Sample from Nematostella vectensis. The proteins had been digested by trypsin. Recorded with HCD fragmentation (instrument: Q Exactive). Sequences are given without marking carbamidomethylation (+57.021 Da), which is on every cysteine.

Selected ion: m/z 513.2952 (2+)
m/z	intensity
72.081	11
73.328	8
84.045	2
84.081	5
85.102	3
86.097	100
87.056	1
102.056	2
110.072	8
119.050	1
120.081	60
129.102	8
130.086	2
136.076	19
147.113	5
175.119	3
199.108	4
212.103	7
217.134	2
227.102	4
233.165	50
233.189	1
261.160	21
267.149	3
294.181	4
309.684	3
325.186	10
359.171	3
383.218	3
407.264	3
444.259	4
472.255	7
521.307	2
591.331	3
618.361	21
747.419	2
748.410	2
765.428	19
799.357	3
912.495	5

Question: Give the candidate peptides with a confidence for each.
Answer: IFFPNLFK
P(correct): 0.99
Other candidates: none close

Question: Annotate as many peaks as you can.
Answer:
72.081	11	unassigned
73.328	8	unassigned
84.045	2	unassigned
84.081	5	imm K-NH3
85.102	3	unassigned
86.097	100	imm L/I
87.056	1	imm N
102.056	2	unassigned
110.072	8	unassigned
119.050	1	unassigned
120.081	60	imm F
129.102	8	y(1)-H2O
130.086	2	y(1)-NH3
136.076	19	unassigned
147.113	5	y(1)
175.119	3	unassigned
199.108	4	unassigned
212.103	7	int PN
217.134	2	unassigned
227.102	4	unassigned
233.165	50	a(2)
233.189	1	unassigned
261.160	21	b(2)
267.149	3	unassigned
294.181	4	y(2)
309.684	3	y(5)++
325.186	10	int PNL
359.171	3	int FPN
383.218	3	y(6)++
407.264	3	y(3)
444.259	4	unassigned
472.255	7	int FPNL
521.307	2	y(4)
591.331	3	unassigned
618.361	21	y(5)
747.419	2	unassigned
748.410	2	unassigned
765.428	19	y(6)
799.357	3	unassigned
912.495	5	y(7)

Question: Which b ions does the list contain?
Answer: b2.

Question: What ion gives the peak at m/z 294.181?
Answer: m/z 294.181 is labelled y(2), which refers to the last 2 residues (FK), charge 1+.

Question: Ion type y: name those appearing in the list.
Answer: y1, y2, y3, y4, y5, y6 and y7.

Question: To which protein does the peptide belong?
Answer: Cytochrome P450 (NEMVEDRAFT_v1g202906, A7RVW5), residues 249 to 256; number of other genes with the same peptide: 1.